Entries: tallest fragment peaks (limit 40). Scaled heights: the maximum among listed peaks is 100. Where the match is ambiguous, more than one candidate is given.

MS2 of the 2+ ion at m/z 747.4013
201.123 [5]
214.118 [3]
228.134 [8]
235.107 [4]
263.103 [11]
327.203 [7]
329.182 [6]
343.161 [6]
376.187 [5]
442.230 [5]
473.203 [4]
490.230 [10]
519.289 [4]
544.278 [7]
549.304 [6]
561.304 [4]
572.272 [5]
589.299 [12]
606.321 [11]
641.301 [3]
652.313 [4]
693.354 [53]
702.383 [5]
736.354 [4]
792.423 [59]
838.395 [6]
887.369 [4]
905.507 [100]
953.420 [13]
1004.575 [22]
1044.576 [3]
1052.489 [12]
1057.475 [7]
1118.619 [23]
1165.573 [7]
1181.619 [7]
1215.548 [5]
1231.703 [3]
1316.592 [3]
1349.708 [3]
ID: FDLNVLVSSSGSLR, probability 99%
PTMs: none; Chemical formula: C65H108N18O22; Theoretical neutral mass: 1492.7886 Da; Intensity explained: 78%; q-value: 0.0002
Peak identities: 201.123 int. SL | 214.118 int. NV | 228.134 int. LN | 235.107 a2 | 263.103 b2 | 327.203 int. LNV | 343.161 int. DLN | 376.187 b3 | 442.230 int. DLNV | 473.203 b4-NH3 | 490.230 b4 | 519.289 y5 | 561.304 a5 | 572.272 b5-NH3 | 589.299 b5 | 606.321 y6 | 693.354 y7 | 702.383 b6 | 792.423 y8 | 905.507 y9 | 1004.575 y10 | 1118.619 y11 | 1231.703 y12

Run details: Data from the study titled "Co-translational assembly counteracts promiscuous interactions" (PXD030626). Source species: Saccharomyces cerevisiae. The sample: material: affinity pull-down eluate. Digested with trypsin. Data were collected on Orbitrap Fusion Lumos. The peak lists were processed by MaxQuant, which moves fragments of known charge to their 1+ m/z.